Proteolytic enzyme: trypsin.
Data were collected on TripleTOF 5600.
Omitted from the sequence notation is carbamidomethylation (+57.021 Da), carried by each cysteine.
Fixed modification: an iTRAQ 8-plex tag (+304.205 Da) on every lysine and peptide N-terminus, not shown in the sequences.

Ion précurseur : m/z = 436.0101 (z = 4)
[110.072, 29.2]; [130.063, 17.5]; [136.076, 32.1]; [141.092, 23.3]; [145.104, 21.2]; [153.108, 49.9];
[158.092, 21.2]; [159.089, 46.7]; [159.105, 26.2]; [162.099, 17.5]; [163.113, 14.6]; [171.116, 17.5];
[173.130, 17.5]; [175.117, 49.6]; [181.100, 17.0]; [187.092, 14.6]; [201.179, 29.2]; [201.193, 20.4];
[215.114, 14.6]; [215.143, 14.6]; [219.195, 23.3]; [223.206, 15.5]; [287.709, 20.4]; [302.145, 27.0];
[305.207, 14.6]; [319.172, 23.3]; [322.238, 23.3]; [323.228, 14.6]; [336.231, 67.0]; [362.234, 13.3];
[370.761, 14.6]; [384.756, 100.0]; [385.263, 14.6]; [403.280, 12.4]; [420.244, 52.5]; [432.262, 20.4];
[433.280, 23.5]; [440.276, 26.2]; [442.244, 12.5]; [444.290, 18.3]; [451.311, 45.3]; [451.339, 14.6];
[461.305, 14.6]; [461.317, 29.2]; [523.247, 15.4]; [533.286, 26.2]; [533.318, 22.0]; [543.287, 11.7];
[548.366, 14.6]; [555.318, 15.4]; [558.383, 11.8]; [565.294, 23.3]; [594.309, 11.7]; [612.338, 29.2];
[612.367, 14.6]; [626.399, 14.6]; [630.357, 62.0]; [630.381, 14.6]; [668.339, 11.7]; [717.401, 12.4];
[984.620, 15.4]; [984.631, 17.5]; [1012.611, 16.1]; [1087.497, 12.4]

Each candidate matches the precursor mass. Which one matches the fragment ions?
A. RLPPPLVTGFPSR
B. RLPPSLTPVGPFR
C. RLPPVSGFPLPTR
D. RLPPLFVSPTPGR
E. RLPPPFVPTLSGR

E. The counts of b and y ions that match are 5 for A, 4 for B, 4 for C, 4 for D and 9 for E.

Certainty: 90%
Fragment assignments: 158.092 y1-NH3; 175.117 y1; 215.114 y2-NH3; 302.145 y3-NH3; 319.172 y3; 336.231 b3²⁺; 384.756 b4²⁺; 432.262 y4; 433.280 b5²⁺; 461.317 b1; 612.338 y6-H2O; 630.357 y6; 984.631 a6; 1012.611 b6